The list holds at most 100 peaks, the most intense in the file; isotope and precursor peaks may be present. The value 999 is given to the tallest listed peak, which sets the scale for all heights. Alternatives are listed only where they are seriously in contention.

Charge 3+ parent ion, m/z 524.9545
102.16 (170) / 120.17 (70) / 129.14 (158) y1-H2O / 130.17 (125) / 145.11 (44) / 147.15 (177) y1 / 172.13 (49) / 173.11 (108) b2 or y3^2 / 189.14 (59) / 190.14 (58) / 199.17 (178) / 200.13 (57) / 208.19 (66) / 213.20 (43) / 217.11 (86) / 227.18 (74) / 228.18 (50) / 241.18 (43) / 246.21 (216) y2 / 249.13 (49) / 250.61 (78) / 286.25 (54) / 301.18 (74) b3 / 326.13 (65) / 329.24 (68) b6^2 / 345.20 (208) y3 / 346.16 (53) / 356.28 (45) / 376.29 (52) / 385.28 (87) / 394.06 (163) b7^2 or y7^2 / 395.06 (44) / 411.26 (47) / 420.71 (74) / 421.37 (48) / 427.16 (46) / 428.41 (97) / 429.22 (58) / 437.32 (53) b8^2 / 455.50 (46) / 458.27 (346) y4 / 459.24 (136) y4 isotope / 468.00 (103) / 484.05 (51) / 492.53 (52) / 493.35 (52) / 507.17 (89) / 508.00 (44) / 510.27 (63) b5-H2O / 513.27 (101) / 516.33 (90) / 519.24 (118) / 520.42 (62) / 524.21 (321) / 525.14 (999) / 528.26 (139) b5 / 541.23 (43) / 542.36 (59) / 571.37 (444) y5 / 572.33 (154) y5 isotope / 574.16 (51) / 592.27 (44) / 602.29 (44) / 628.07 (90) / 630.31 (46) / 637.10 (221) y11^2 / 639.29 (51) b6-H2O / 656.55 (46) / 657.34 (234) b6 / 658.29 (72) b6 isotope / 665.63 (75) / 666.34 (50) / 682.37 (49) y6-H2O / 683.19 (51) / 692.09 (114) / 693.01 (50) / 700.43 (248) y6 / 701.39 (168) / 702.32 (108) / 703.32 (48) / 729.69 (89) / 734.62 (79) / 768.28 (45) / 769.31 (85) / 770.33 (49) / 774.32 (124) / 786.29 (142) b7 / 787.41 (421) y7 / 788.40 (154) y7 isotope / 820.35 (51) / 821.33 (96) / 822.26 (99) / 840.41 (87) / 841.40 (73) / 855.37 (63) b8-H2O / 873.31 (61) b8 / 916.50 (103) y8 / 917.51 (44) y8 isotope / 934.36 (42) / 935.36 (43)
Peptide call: DGQKVEESELLVVK [0.99]
Mods: none
Error: +0.6 ppm
Intensity explained: 41%
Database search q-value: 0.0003
Precursor neutral mass: 1571.842 Da
Order not fixed by the main ion series: D1-Q3, K4-V5

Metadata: The protease here was trypsin. Fragmented using HCD. Fragment tolerance: 0.5 m/z.